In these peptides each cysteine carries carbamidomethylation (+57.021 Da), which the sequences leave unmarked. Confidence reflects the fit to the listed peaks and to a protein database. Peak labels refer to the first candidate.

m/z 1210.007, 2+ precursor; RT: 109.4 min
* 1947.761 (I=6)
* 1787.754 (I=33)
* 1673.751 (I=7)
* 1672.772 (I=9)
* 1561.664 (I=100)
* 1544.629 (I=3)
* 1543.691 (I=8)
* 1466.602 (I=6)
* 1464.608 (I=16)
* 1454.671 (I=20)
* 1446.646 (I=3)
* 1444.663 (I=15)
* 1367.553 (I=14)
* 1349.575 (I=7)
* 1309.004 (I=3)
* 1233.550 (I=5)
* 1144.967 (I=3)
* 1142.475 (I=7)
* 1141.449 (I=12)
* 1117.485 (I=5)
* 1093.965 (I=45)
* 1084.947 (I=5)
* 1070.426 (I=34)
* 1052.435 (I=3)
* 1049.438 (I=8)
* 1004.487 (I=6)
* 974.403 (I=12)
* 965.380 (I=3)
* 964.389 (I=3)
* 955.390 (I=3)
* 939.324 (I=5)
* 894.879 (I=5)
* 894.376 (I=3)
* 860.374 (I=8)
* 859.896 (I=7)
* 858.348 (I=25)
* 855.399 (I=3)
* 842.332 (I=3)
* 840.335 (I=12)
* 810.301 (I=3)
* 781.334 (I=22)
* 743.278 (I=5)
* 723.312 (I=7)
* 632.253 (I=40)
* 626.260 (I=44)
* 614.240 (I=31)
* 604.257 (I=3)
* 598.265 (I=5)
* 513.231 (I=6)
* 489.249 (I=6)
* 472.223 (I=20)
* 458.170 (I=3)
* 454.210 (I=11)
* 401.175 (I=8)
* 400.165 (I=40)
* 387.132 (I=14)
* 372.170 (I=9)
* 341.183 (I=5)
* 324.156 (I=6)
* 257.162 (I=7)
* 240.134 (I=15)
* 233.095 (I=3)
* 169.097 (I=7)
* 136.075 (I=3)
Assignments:
ion	m/z
y4	513.231
y6	743.278
y9	1070.426
y10	1141.449
y12	1367.553
y13	1464.608
y14	1561.664
y14^2+	781.334
y16	1787.754
y16^2+	894.376
y17	1947.761
y17^2+	974.403
y20^2+	1093.965
b2	233.095
b5	472.223
b6	632.253
b8	858.348
b9	955.390
b10	1052.435
b13	1349.575
b14	1446.646
y17-18^2+	965.380
y20-18^2+	1084.947
b5-18	454.210
b6-18	614.240
b8-18	840.335
a6	604.257
int PA	169.097
int PAA	240.134
int PEP	324.156
int TPAA	341.183
int CPE	387.132
int PAAC	400.165
int ACPE	458.170
int PAACPE	626.260
y16^2+ M+1	894.879
Call: MTPAACPEPPPEAPTEDDHDEL
Assignment confidence: high
Alternative assignments: -
Protein match: Glucosidase 2 subunit beta (PRKCSH, P14314); Species: Homo sapiens; Stretches of unproven order: M1-T2, P3-A5, P7-E8, P11-E12, T15-E16, H19-L22

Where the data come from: Sample source (organism): Homo sapiens. Experimental condition: material: FFPE prostate tissue; extract: whole cell protein extract; method: super-SILAC spike-in, SAX fractionation, Q Exactive. The data were collected using HCD fragmentation.